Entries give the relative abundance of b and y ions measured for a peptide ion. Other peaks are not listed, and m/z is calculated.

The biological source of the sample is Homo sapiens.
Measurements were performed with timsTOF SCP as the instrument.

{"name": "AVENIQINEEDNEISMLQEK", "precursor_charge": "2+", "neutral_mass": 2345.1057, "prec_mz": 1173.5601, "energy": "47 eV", "mz": [404.21,517.30,527.28,648.34,735.37,882.47], "intensity": [100,46,93,28,45,93], "annotation": ["y3","y4","b5","y5","y6","b8"]}

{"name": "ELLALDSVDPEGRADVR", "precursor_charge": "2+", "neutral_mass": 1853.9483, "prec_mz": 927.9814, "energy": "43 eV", "mz": [274.19,540.34,673.37,742.40,841.47,899.47,956.49], "intensity": [76,100,63,11,77,100,87], "annotation": ["y2","b5","y6","b7","b8","y8","b9"]}

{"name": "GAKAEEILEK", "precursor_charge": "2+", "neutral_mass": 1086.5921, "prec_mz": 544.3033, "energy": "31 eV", "mz": [257.16,276.16,328.20,389.24,457.24,502.32,586.28,631.37,699.37,760.41,831.45,941.49,959.54], "intensity": [74,44,92,82,42,65,54,66,56,100,55,45,17], "annotation": ["b3","y2","b4","y3","b5","y4","b6","y5","b7","y6","y7","b9","y8"]}